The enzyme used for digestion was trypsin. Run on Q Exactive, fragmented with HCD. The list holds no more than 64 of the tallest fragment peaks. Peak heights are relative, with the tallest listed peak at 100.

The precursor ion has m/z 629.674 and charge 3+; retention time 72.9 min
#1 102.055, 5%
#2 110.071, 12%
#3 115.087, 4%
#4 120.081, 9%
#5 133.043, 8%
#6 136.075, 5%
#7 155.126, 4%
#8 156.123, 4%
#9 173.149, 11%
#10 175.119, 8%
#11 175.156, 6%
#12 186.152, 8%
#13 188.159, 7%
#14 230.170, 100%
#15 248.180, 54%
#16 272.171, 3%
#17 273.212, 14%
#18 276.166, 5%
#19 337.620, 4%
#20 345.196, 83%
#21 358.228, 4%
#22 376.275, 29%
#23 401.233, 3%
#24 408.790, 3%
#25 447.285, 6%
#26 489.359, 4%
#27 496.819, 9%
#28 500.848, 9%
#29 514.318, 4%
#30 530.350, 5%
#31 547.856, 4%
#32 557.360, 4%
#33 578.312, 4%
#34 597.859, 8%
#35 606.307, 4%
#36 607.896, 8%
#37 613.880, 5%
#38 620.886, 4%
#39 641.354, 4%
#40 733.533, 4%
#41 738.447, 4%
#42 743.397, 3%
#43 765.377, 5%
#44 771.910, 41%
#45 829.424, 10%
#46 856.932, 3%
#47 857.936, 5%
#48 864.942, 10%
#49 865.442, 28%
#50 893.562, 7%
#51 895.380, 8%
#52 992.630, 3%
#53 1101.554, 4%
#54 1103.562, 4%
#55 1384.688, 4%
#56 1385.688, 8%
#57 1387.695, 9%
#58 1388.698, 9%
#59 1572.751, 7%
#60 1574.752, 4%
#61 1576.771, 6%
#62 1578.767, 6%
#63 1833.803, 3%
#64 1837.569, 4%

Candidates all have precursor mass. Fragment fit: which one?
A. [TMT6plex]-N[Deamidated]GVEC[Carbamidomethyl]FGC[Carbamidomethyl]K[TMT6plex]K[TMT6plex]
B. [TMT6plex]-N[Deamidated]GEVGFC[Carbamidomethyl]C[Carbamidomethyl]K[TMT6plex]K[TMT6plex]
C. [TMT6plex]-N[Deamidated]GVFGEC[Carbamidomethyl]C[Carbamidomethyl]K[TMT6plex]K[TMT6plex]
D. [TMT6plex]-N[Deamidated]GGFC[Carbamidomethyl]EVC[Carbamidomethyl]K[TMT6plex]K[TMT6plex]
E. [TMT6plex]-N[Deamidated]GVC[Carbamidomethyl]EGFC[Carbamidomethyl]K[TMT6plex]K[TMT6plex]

Option D.

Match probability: 99%
Ion assignments: {"376.275": "y(1)", "733.533": "y(2)", "893.562": "y(3)", "447.285": "y(3)²⁺", "992.630": "y(4)", "496.819": "y(4)²⁺", "641.354": "y(6)²⁺", "743.397": "y(8)²⁺", "771.910": "y(9)²⁺", "345.196": "b(1)", "606.307": "b(4)", "895.380": "b(6)", "578.312": "a(4)", "102.055": "Imm-E", "120.081": "Imm-F", "133.043": "Imm-C(cam)", "230.170": "tag ion"}